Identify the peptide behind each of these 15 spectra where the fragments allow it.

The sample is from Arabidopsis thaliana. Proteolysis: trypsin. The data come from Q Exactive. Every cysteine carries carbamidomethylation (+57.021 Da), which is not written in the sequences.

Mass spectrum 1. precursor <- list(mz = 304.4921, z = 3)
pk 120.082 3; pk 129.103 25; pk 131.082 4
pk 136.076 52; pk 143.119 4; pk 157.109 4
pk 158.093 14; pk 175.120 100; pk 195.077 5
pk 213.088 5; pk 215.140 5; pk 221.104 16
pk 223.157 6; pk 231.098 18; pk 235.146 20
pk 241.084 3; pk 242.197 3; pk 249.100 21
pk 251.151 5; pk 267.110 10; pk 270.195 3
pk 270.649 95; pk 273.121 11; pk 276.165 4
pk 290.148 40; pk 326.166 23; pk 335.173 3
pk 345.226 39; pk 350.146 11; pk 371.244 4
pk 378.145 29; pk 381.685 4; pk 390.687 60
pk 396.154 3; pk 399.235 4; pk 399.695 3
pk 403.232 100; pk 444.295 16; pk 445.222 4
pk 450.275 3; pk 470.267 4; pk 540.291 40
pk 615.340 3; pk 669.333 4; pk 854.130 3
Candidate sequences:
1. LEEHLDR (confidence 99%)
Error: +4.0 ppm | Matched intensity: 69% | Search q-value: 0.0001 | Neutral mass: 910.454 Da
Annotated peaks:
| m/z | ion |
|---|---|
| 175.120 | y1 |
| 403.232 | y3 |
| 270.649 | y4^2 |
| 390.687 | y6-H2O^2 |
| 290.148 | y2 |
| 540.291 | y4 |
| 378.145 | internal EEH-H2O |
| 326.166 | y5-H2O^2 |
| 249.100 | internal EH-H2O |
| 158.093 | y1-NH3 |
| 273.121 | y2-NH3 |
| 267.110 | internal EH |
| 223.157 | internal HL-CO |
| 215.140 | a2 |
| 251.151 | internal HL |
| 669.333 | y5 |
| 157.109 | y1-H2O |
| 399.695 | y6^2 |
| 335.173 | y5^2 |
| 396.154 | internal EEH |

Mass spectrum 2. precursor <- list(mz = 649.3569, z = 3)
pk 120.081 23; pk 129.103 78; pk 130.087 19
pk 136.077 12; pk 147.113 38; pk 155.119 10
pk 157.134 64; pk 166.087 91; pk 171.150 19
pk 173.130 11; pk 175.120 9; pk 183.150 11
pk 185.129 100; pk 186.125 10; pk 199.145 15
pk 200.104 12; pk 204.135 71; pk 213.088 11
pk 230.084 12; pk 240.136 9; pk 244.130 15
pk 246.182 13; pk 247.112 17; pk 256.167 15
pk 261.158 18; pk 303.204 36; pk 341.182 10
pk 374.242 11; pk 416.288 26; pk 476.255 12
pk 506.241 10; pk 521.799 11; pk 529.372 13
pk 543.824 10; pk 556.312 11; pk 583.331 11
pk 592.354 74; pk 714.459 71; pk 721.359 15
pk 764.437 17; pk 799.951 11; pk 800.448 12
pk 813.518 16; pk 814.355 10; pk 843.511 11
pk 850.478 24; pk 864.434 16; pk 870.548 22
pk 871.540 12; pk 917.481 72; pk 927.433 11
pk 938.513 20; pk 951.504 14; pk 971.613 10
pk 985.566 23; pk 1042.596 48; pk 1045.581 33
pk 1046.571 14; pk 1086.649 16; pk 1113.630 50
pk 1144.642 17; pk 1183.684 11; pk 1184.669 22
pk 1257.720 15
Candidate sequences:
1. VM[+15.9949]TAAAQLVKPVSMELGGK (confidence 99%)
Error: +5.8 ppm | Matched intensity: 32% | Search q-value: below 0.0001 | Protein match: Aminoaldehyde dehydrogenase ALDH10A8, chloroplastic (ALDH10A8, Q9S795) | Residues: 246-264 | Taxon: Arabidopsis thaliana | Neutral mass: 1945.049 Da
Annotated peaks:
| m/z | ion |
|---|---|
| 129.103 | y1-H2O |
| 917.481 | y9 |
| 204.135 | y2 |
| 147.113 | y1 |
| 1045.581 | y10 |
| 850.478 | y17^2 |
| 130.087 | y1-NH3 |
| 261.158 | y3 |
| 247.112 | b2 |
| 1144.642 | y11 |
| 764.437 | y15^2 |
| 1257.720 | y12 |
| 721.359 | y7 |
| 244.130 | y3-NH3 |
| 800.448 | y16^2+i |
| 374.242 | y4 |
| 799.951 | y16^2 |
| 186.125 | y2-H2O |

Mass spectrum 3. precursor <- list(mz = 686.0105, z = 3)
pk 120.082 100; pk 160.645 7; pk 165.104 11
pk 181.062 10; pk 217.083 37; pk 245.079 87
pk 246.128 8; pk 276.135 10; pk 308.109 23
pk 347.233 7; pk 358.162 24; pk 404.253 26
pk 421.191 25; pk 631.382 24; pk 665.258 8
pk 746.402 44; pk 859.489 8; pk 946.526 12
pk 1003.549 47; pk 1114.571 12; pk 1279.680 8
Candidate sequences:
1. DEIFCLFQGSLDNLGSLK (confidence 99%)
Error: +5.5 ppm | Matched intensity: 92% | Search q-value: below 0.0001 | Neutral mass: 2055.010 Da
Annotated peaks:
| m/z | ion |
|---|---|
| 120.082 | immonium F |
| 245.079 | b2 |
| 1003.549 | y10 |
| 746.402 | y7 |
| 217.083 | a2 |
| 404.253 | y4 |
| 421.191 | internal IFC |
| 631.382 | y6 |
| 358.162 | b3 |
| 308.109 | internal FC |
| 1114.571 | y11-NH3 |
| 946.526 | y9 |
| 276.135 | internal FQ |
| 665.258 | b5 |
| 859.489 | y8 |
| 347.233 | y3 |

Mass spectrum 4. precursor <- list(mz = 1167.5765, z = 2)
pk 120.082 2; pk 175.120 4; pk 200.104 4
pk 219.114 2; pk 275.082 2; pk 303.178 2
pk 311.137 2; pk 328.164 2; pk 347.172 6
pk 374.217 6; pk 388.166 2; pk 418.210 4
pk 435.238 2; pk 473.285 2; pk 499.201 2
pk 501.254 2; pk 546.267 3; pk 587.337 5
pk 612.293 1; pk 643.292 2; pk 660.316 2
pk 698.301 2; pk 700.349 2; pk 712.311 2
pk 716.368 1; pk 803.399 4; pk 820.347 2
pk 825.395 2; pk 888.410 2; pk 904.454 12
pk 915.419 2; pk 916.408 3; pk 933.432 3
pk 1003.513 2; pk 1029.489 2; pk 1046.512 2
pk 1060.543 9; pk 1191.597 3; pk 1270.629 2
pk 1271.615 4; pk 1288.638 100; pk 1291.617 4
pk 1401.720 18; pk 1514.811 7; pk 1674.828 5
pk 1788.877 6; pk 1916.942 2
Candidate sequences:
1. FAQAQNCLLPMGVTSENVAQR (confidence 99%)
Error: +5.5 ppm | Matched intensity: 92% | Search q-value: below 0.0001 | Protein match: 3-ketoacyl-CoA thiolase 2, peroxisomal (PED1, Q56WD9) | Residues: 186-206 | Taxon: Arabidopsis thaliana | Neutral mass: 2333.138 Da
Annotated peaks:
| m/z | ion |
|---|---|
| 1288.638 | y12 |
| 1401.720 | y13 |
| 904.454 | y8 |
| 1060.543 | y10 |
| 1514.811 | y14 |
| 1788.877 | y16 |
| 347.172 | b3 |
| 374.217 | y3 |
| 587.337 | y5 |
| 1674.828 | y15 |
| 1271.615 | y12-NH3 |
| 418.210 | b4 |
| 803.399 | y7 |
| 175.120 | y1 |
| 200.104 | internal AQ |
| 916.408 | b8-NH3 |
| 933.432 | b8 |
| 546.267 | b5 |
| 1191.597 | y11 |
| 1270.629 | y12-H2O |
| 643.292 | b6-NH3 |
| 1029.489 | b9-NH3 |
| 1046.512 | b9 |
| 473.285 | y4 |
| 1003.513 | y9 |
| 120.082 | immonium F |
| 388.166 | internal NCL |
| 1916.942 | y17 |
| 660.316 | b6 |
| 501.254 | internal NCLL |
| 303.178 | y2 |
| 915.419 | b8-H2O |
| 219.114 | b2 |
| 820.347 | b7 |
| 275.082 | internal NC |
| 328.164 | internal QAQ |
| 716.368 | y6 |

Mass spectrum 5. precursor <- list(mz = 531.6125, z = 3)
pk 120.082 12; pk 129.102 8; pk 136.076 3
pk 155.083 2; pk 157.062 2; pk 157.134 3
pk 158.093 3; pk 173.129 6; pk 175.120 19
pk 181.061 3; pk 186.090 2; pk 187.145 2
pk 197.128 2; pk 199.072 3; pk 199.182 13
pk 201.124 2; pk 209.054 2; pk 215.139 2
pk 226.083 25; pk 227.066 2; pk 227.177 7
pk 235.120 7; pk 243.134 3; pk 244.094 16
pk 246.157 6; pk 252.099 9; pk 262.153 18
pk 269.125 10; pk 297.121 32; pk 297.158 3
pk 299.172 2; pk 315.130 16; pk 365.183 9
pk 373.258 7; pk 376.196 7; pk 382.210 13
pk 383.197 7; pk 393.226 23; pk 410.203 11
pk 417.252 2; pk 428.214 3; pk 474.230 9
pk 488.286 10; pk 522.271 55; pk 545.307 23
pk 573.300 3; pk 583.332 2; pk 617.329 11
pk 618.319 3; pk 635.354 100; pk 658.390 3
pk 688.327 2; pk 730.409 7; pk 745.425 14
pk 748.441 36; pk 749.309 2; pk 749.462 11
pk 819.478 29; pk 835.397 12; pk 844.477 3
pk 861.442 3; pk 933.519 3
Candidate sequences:
1. DKGMIGM[+15.9949]VSIGDVVR (confidence 50%)
2. DKGM[+15.9949]IGMVSIGDVVR (confidence 40%)
Neutral mass: 1591.816 Da
Annotated peaks, taking the likeliest candidate:
| m/z | ion |
|---|---|
| 545.307 | y5 |
| 175.120 | y1 |
| 745.425 | y7 |
| 488.286 | y4 |
| 373.258 | y3 |
| 658.390 | y6 |
| 158.093 | y1-NH3 |

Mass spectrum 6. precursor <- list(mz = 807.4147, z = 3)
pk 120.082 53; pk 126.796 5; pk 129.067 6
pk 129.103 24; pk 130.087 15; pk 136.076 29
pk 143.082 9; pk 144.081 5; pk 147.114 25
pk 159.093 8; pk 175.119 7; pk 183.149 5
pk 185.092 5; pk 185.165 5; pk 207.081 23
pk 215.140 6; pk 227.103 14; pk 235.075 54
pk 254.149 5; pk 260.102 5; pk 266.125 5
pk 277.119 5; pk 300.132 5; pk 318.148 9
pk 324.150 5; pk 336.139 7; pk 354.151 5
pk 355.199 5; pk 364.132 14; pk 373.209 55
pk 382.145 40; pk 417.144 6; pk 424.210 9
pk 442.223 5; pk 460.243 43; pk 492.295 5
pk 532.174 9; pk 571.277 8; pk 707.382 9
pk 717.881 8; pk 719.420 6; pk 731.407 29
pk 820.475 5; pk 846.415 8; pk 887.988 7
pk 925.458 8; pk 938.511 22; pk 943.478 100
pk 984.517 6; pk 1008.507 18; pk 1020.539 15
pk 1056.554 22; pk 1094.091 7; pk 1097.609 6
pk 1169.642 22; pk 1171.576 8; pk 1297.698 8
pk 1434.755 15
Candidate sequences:
1. M[+15.9949]SFYTGLGIHQLLPDGTLSPEK (confidence 99%)
Error: +5.3 ppm | Matched intensity: 78% | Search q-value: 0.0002 | Neutral mass: 2419.222 Da
Annotated peaks:
| m/z | ion |
|---|---|
| 943.478 | y9 |
| 373.209 | y3 |
| 235.075 | b2 |
| 120.082 | immonium F |
| 460.243 | y4 |
| 382.145 | b3 |
| 731.407 | y7 |
| 136.076 | immonium Y |
| 147.114 | y1 |
| 129.103 | y1-H2O |
| 207.081 | a2 |
| 938.511 | y18^2 |
| 1169.642 | y11 |
| 1056.554 | y10 |
| 130.087 | y1-NH3 |
| 1434.755 | y13 |
| 364.132 | b3-H2O |
| 227.103 | internal PE |
| 846.415 | y8 |
| 717.881 | y13^2 |
| 1297.698 | y12 |
| 925.458 | y9-H2O |
| 571.277 | internal PDGTLS |
| 887.988 | y17^2 |
| 215.140 | internal TL |
| 492.295 | internal IHQL |
| 185.092 | internal SP |
| 355.199 | y3-H2O |
| 442.223 | y4-H2O |
| 266.125 | internal HQ |
| 354.151 | a3 |

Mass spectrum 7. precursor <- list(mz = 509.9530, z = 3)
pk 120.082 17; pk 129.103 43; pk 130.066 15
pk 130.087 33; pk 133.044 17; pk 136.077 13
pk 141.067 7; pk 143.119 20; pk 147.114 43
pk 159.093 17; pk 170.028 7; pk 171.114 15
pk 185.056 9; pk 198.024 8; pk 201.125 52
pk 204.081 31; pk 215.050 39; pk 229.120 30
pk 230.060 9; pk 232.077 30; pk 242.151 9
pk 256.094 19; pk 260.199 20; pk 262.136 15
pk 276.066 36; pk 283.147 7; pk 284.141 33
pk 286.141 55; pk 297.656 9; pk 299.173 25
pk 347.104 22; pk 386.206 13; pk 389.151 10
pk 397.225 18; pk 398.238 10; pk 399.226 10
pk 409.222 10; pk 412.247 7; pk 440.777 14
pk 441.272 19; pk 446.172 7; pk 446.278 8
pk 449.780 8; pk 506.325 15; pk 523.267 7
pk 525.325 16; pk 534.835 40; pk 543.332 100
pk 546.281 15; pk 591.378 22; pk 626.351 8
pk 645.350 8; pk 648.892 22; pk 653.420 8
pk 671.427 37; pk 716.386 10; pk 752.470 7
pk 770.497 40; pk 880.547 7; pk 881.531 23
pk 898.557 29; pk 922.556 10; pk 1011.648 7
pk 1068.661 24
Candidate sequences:
1. ACDLGLQVKPWIK (confidence 99%)
Error: +6.0 ppm | Matched intensity: 76% | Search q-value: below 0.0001 | Neutral mass: 1526.837 Da
Annotated peaks:
| m/z | ion |
|---|---|
| 543.332 | y4 |
| 286.141 | internal DLG |
| 201.125 | internal DL-CO |
| 129.103 | y1-H2O |
| 147.114 | y1 |
| 534.835 | y9^2 |
| 770.497 | y6 |
| 671.427 | y5 |
| 276.066 | internal CD |
| 284.141 | internal PW |
| 130.087 | y1-NH3 |
| 204.081 | a2 |
| 229.120 | internal DL |
| 232.077 | b2 |
| 898.557 | y7 |
| 299.173 | internal GLQ |
| 1068.661 | y9 |
| 881.531 | y7-NH3 |
| 347.104 | b3 |
| 648.892 | y11^2 |
| 591.378 | y10^2 |
| 260.199 | y2 |
| 143.119 | internal LG-CO |
| 441.272 | y7-NH3^2 |
| 397.225 | internal PWI |
| 159.093 | immonium W |
| 133.044 | immonium C(cam) |
| 525.325 | y4-H2O |
| 171.114 | internal LG |
| 506.325 | y8^2 |
| 389.151 | internal CDL |
| 399.226 | internal DLGL |
| 242.151 | internal LQ |
| 446.278 | y3 |
| 449.780 | y7^2 |
| 446.172 | internal CDLG |
| 1011.648 | y8 |

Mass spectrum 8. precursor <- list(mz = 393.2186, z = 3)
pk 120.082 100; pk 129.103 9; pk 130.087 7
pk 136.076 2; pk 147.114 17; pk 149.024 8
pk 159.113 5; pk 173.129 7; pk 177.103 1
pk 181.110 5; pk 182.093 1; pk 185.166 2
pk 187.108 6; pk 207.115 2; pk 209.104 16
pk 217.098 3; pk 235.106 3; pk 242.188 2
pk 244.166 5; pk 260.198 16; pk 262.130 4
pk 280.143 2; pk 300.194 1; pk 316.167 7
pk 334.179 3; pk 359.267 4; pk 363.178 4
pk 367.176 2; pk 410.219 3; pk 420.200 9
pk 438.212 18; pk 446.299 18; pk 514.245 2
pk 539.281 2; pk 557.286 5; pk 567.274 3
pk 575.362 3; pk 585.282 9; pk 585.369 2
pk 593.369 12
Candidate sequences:
1. HAATGFFSVIK (confidence 99%)
Error: +4.1 ppm | Matched intensity: 88% | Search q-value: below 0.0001 | Neutral mass: 1176.634 Da
Annotated peaks:
| m/z | ion |
|---|---|
| 120.082 | immonium F |
| 438.212 | b5 |
| 446.299 | y4 |
| 147.114 | y1 |
| 209.104 | b2 |
| 260.198 | y2 |
| 593.369 | y5 |
| 420.200 | b5-H2O |
| 129.103 | y1-H2O |
| 585.282 | b6 |
| 316.167 | internal FSV-H2O |
| 130.087 | y1-NH3 |
| 187.108 | internal SV |
| 181.110 | a2 |
| 557.286 | a6 |
| 159.113 | internal SV-CO |
| 359.267 | y3 |
| 262.130 | b3-H2O |
| 363.178 | b4-H2O |
| 334.179 | internal FSV |
| 410.219 | a5 |
| 567.274 | b6-H2O |
| 575.362 | y5-H2O |
| 280.143 | b3 |
| 242.188 | y2-H2O |
| 182.093 | b4-H2O^2 |
| 300.194 | internal SVI |

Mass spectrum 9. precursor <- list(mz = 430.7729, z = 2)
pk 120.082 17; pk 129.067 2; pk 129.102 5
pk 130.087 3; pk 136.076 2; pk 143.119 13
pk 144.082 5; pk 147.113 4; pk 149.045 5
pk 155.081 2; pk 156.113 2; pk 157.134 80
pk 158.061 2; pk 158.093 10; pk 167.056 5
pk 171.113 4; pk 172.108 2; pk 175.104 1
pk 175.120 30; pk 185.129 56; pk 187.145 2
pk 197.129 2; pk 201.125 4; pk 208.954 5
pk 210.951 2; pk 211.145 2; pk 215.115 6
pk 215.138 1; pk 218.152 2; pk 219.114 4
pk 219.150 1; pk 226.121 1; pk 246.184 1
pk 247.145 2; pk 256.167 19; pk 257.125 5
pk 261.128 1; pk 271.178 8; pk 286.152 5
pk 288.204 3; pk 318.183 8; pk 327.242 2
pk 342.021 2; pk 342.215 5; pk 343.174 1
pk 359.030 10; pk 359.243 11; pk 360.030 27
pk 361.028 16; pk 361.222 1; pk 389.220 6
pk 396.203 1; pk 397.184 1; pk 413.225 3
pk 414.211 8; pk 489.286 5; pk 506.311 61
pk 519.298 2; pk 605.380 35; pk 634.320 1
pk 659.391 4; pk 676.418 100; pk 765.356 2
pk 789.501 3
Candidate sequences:
1. ALAVFALR (confidence 99%)
Error: +3.8 ppm | Matched intensity: 76% | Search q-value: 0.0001 | Neutral mass: 859.531 Da
Annotated peaks:
| m/z | ion |
|---|---|
| 676.418 | y6 |
| 157.134 | a2 |
| 506.311 | y4 |
| 185.129 | b2 |
| 605.380 | y5 |
| 175.120 | y1 |
| 256.167 | b3 |
| 120.082 | immonium F |
| 143.119 | internal AV-CO |
| 359.243 | y3 |
| 158.093 | y1-NH3 |
| 271.178 | y2-NH3 |
| 318.183 | internal AVF |
| 389.220 | internal AVFA |
| 342.215 | y3-NH3 |
| 489.286 | y4-NH3 |
| 219.114 | internal FA |
| 171.113 | internal AV |
| 659.391 | y6-NH3 |
| 789.501 | y7 |
| 288.204 | y2 |
| 247.145 | internal VF |
| 219.150 | internal VF-CO |

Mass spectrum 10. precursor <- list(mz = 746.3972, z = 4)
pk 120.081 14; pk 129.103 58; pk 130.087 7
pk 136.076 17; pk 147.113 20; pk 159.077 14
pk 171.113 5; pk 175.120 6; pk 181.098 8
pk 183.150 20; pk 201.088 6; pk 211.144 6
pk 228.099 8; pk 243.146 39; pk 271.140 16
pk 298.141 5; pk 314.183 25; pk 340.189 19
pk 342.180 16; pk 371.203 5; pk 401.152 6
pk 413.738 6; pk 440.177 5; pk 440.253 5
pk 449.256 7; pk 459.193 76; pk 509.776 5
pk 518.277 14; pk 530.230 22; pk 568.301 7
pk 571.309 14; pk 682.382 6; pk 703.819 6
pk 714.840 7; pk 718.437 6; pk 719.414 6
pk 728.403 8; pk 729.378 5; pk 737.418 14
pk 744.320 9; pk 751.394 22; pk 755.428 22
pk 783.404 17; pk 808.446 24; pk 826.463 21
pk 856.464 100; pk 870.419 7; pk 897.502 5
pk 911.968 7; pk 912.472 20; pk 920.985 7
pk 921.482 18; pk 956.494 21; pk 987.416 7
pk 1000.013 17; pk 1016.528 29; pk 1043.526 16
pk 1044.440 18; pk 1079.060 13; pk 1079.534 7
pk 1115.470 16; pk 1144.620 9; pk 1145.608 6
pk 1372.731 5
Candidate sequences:
1. ESVKPTIAASSAEPIEVEKPKEEEEKK (confidence 90%)
Error: +5.1 ppm | Matched intensity: 55% | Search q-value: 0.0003 | Protein match: Protein BOBBER 1 (BOB1, Q9LV09) | Residues: 103-129 | Taxon: Arabidopsis thaliana | Neutral mass: 2981.560 Da
Annotated peaks:
| m/z | ion |
|---|---|
| 856.464 | y14^2 |
| 129.103 | y1-H2O |
| 1016.528 | y8 |
| 808.446 | b8-H2O |
| 751.394 | y12^2 |
| 755.428 | b7 |
| 826.463 | b8 |
| 956.494 | y16^2 |
| 183.150 | internal PI-CO |
| 912.472 | y15-NH3^2 |
| 147.113 | y1 |
| 340.189 | internal EPI |
| 1000.013 | y17^2 |
| 1043.526 | y18^2 |
| 159.077 | internal AS |
| 737.418 | b7-H2O |
| 571.309 | y14^3 |
| 1079.060 | y19^2 |
| 1144.620 | y9 |
| 449.256 | b9^2 |
| 911.968 | y15-H2O^2 |
| 920.985 | y15^2 |
| 130.087 | y1-NH3 |
| 568.301 | internal PIEVE |
| 211.144 | internal PI |
| 413.738 | b8^2 |
| 201.088 | internal AE |
| 897.502 | b9 |
| 1372.731 | y11 |
| 298.141 | b3-H2O |
| 440.253 | b9-H2O^2 |

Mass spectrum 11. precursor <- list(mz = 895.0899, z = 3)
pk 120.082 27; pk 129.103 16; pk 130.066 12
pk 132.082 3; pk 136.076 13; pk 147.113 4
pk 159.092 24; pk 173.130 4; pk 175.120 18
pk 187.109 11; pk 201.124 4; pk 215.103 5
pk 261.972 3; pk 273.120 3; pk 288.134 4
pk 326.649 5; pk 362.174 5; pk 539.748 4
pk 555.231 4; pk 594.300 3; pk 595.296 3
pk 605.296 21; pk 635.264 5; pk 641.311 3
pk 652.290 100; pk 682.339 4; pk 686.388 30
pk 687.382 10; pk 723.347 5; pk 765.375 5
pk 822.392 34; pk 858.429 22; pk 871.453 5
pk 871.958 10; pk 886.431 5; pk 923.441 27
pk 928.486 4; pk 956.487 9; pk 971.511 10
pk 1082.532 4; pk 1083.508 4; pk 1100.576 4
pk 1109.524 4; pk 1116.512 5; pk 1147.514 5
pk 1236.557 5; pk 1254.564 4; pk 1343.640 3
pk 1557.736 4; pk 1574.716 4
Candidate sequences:
1. DVFLSHTGVCLNSGSWTGIPGYCR (confidence 99%)
Error: +6.0 ppm | Matched intensity: 62% | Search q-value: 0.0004 | Neutral mass: 2682.248 Da
Annotated peaks:
| m/z | ion |
|---|---|
| 652.290 | y5 |
| 822.392 | y7 |
| 923.441 | y8 |
| 120.082 | immonium F |
| 159.092 | immonium W |
| 175.120 | y1 |
| 136.076 | immonium Y |
| 187.109 | a2 |
| 956.487 | b9 |
| 765.375 | y6 |
| 635.264 | y5-NH3 |
| 1116.512 | b10 |
| 1236.557 | y11-NH3 |
| 362.174 | b3 |
| 326.649 | y5^2 |
| 215.103 | b2 |
| 1109.524 | y9 |
| 555.231 | y4 |
| 173.130 | internal LS-CO |
| 201.124 | internal LS |
| 1574.716 | b15 |
| 288.134 | internal WT |
| 928.486 | a9 |
| 1343.640 | b12 |

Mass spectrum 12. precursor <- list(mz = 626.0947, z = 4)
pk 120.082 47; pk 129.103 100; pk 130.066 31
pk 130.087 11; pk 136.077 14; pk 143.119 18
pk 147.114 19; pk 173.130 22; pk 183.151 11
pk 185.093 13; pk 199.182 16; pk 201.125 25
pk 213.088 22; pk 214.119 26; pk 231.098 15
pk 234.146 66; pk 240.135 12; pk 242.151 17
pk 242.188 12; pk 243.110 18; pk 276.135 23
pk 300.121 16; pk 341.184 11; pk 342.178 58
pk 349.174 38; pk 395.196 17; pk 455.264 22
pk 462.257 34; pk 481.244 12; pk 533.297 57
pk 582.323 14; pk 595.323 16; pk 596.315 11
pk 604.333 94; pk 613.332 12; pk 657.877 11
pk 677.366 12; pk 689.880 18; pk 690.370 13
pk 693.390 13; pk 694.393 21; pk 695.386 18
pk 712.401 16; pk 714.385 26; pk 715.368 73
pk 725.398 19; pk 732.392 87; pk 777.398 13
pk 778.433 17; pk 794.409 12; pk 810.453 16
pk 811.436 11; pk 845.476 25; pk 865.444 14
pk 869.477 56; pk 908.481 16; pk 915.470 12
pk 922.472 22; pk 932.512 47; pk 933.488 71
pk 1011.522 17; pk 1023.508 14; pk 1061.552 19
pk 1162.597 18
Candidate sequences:
1. QTQKPDLAGLAGFLKPLNDVTM[+15.9949]K (confidence 90%)
Error: +5.5 ppm | Matched intensity: 28% | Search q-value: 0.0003 | Neutral mass: 2500.350 Da
Annotated peaks:
| m/z | ion |
|---|---|
| 129.103 | y1-H2O |
| 933.488 | y8 |
| 869.477 | y8-CH4SO |
| 120.082 | immonium F |
| 922.472 | b9-NH3 |
| 213.088 | b2-NH3 |
| 147.114 | y1 |
| 725.398 | y13^2 |
| 689.880 | y12^2 |
| 395.196 | y3 |
| 810.453 | y15^2 |
| 865.444 | b8-NH3 |
| 794.409 | b7-NH3 |
| 915.470 | y8-H2O |
| 130.087 | y1-NH3 |
| 657.877 | y12-CH4SO^2 |
| 811.436 | b7 |

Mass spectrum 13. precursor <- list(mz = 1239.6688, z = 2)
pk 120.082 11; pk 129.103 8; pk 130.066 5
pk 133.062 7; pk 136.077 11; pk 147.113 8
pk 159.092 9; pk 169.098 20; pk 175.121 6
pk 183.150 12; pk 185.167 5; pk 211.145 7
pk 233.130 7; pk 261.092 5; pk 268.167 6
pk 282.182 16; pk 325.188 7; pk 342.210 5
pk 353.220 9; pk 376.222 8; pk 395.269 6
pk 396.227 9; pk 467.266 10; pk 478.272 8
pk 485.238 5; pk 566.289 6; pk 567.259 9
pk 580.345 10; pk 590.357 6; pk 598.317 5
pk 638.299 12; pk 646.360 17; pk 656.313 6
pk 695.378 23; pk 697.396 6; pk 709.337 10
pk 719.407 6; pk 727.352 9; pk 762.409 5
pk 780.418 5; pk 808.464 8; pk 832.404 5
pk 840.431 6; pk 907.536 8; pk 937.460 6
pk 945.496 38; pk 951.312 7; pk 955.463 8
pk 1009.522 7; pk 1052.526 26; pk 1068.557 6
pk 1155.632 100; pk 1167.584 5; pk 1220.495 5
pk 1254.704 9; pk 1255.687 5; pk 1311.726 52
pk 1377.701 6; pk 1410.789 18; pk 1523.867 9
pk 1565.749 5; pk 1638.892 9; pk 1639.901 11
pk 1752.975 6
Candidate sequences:
1. EMPIGGAALDLVGVPLPEETISAAK (confidence 99%)
Error: +5.8 ppm | Matched intensity: 61% | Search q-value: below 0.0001 | Neutral mass: 2477.323 Da
Annotated peaks:
| m/z | ion |
|---|---|
| 1155.632 | y11 |
| 1311.726 | y13 |
| 945.496 | y9 |
| 1410.789 | y14 |
| 183.150 | internal PI-CO |
| 638.299 | b7-H2O |
| 1639.901 | y16+i |
| 467.266 | internal PIGGAA |
| 709.337 | b8-H2O |
| 353.220 | internal VGVP |
| 1638.892 | y16 |
| 1523.867 | y15 |
| 727.352 | b8 |
| 396.227 | internal PIGGA |
| 1254.704 | y12 |
| 567.259 | b6-H2O |
| 129.103 | y1-H2O |
| 376.222 | y4 |
| 955.463 | b10 |
| 147.113 | y1 |
| 325.188 | internal PIGG |
| 211.145 | internal PI |
| 590.357 | y6 |
| 656.313 | b7 |
| 1068.557 | b11 |
| 268.167 | internal PIG |
| 566.289 | internal PLPEE |
| 697.396 | y14-NH3^2 |
| 840.431 | b9 |
| 937.460 | b10-H2O |
| 719.407 | y7 |
| 261.092 | b2 |

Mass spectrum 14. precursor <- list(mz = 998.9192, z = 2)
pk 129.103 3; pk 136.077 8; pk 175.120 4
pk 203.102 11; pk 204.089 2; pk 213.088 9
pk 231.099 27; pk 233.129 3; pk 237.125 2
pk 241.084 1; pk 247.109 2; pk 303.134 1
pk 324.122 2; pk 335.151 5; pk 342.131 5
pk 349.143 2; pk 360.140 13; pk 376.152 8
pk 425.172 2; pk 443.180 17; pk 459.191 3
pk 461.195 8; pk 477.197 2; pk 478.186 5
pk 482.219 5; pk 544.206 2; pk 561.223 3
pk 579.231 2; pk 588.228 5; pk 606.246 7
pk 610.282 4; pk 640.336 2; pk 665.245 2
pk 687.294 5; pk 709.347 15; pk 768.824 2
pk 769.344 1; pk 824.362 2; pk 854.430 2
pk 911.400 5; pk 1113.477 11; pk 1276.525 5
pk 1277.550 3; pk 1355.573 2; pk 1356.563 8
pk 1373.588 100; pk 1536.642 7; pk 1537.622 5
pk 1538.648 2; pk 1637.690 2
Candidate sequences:
1. TEETYPYDSSDVQFCR (confidence 99%)
Error: +4.1 ppm | Matched intensity: 84% | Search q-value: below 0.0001 | Neutral mass: 1995.824 Da
Annotated peaks:
| m/z | ion |
|---|---|
| 1373.588 | y11 |
| 231.099 | b2 |
| 443.180 | b4-H2O |
| 709.347 | y5 |
| 360.140 | b3 |
| 1113.477 | y9 |
| 203.102 | a2 |
| 213.088 | b2-H2O |
| 461.195 | b4 |
| 136.077 | immonium Y |
| 376.152 | internal PYD |
| 1356.563 | y11-NH3 |
| 1536.642 | y12 |
| 606.246 | b5-H2O |
| 687.294 | y11^2 |
| 911.400 | y7 |
| 335.151 | y2 |
| 482.219 | y3 |
| 342.131 | b3-H2O |
| 1276.525 | y10 |
| 175.120 | y1 |
| 610.282 | y4 |
| 768.824 | y12^2 |
| 1355.573 | y11-H2O |
| 1637.690 | y13 |
| 665.245 | internal PYDSSD |
| 824.362 | y6 |

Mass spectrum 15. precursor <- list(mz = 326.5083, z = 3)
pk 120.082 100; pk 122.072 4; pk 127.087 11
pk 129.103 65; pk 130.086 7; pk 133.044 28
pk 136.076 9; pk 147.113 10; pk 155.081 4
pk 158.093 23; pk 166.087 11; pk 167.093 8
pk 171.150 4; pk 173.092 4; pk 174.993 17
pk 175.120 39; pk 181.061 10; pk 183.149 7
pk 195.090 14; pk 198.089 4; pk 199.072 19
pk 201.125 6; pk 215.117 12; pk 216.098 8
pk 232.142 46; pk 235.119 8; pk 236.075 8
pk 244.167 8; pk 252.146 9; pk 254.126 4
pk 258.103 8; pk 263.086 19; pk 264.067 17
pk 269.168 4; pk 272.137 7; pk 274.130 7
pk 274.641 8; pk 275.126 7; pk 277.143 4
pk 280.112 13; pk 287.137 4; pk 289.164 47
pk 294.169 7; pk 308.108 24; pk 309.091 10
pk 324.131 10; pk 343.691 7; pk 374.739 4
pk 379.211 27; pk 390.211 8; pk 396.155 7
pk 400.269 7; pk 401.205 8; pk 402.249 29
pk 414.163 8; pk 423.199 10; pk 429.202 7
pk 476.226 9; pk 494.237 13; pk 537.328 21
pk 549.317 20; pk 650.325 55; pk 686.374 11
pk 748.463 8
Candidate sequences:
1. GPHHFLGGR (confidence 99%)
Error: +4.0 ppm | Matched intensity: 39% | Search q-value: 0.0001 | Neutral mass: 976.503 Da
Annotated peaks:
| m/z | ion |
|---|---|
| 120.082 | immonium F |
| 289.164 | y3 |
| 232.142 | y2 |
| 175.120 | y1 |
| 402.249 | y4 |
| 158.093 | y1-NH3 |
| 549.317 | y5 |
| 215.117 | y2-NH3 |
| 686.374 | y6 |
| 127.087 | a2 |
| 401.205 | a4 |
| 274.130 | b3-H2O |
| 272.137 | y3-NH3 |
| 429.202 | b4 |
| 343.691 | y6^2 |
| 155.081 | b2 |